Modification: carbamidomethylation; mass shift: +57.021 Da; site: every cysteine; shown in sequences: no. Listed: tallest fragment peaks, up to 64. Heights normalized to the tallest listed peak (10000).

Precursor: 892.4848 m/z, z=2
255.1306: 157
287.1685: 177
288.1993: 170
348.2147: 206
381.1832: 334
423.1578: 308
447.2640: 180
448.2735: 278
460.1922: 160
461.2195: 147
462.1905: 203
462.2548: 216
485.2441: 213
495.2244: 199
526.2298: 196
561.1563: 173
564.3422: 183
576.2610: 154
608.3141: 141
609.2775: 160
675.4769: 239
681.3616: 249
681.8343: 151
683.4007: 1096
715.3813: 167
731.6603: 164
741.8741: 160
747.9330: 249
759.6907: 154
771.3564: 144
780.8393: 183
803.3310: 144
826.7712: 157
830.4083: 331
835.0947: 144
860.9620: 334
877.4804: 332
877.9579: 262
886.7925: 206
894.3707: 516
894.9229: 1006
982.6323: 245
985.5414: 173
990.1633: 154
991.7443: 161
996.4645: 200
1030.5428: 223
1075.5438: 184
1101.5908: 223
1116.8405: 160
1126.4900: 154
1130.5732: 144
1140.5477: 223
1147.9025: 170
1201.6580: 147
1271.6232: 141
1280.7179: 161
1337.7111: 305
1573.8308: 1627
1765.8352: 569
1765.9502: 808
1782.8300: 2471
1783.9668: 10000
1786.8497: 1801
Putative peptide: LPHVHVALWINSQGGR (confidence 30%)
Measured neutral mass: 1782.955 Da
Peak assignments:
447.2640: b4+
683.4007: b6+
1030.5428: y9+
1101.5908: y10+
1280.7179: b11+
1337.7111: y12+
1573.8308: y14+
1783.9668: precursor+

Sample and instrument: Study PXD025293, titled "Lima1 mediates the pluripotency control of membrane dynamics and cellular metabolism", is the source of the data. Sample origin: Mus musculus. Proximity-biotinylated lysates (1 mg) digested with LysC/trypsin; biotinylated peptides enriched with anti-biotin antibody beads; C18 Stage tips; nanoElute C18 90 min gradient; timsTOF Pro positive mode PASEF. Conditions of this sample: treatment: proximity-dependent biotinylation of Lima1 interactors; extract: anti-biotin antibody enrichment of biotinylated peptides. enzyme=trypsin. Recorded on timsTOF Pro. The software merged each recognised isotope cluster into one peak at charge 1.